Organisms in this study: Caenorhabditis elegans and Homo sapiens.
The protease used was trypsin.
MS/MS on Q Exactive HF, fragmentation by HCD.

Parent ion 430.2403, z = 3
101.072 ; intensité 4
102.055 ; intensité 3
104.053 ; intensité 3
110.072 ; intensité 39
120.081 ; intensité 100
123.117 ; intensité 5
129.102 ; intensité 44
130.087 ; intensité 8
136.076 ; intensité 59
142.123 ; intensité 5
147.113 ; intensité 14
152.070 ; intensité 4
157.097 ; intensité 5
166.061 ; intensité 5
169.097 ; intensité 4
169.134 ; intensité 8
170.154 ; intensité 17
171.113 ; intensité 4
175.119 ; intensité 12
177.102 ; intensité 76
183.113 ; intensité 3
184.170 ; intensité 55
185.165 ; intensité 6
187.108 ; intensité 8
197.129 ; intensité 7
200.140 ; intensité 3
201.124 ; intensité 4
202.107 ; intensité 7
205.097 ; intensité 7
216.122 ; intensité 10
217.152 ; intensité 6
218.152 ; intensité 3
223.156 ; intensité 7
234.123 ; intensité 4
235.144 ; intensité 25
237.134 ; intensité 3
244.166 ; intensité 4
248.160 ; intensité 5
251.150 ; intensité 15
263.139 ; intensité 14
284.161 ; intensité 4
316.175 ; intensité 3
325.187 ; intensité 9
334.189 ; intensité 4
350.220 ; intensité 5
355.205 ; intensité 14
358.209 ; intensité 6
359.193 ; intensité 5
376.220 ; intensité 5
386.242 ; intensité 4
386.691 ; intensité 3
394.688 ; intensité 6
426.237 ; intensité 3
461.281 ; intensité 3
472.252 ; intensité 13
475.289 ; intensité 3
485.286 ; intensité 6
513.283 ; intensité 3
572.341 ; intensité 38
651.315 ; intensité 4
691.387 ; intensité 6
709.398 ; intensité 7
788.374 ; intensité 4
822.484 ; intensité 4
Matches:
1. GFYVLHPVQTK [99%]
Modified residues: none
Chemical formula: C62H93N15O15
Precursor mass error: +1.2 ppm
Intensity explained: 70%
Precursor neutral mass: 1287.699 Da
Order not shown by the fragments: G1-F2
Peaks accounted for: 101.07 = imm Q | 110.07 = imm H | 120.08 = imm F | 129.10 = y1-18 | 130.09 = y1-17 | 136.08 = imm Y | 147.11 = y1 | 169.13 = int. PV-28 | 177.10 = a2 | 197.13 = int. PV | 205.10 = b2 | 223.16 = int. LH-28 | 235.14 = int. YV-28 | 248.16 = y2 | 251.15 = int. LH | 263.14 = int. YV | 325.19 = int. PVQ | 334.19 = int. HPV | 350.22 = int. VLH | 355.21 = y6^2 | 358.21 = y3-18 | 359.19 = b6^2 | 376.22 = y3 | 426.24 = int. PVQT | 461.28 = y8^2 | 475.29 = y4 | 513.28 = int. YVLH | 572.34 = y5 | 691.39 = y6-18 | 709.40 = y6 | 822.48 = y7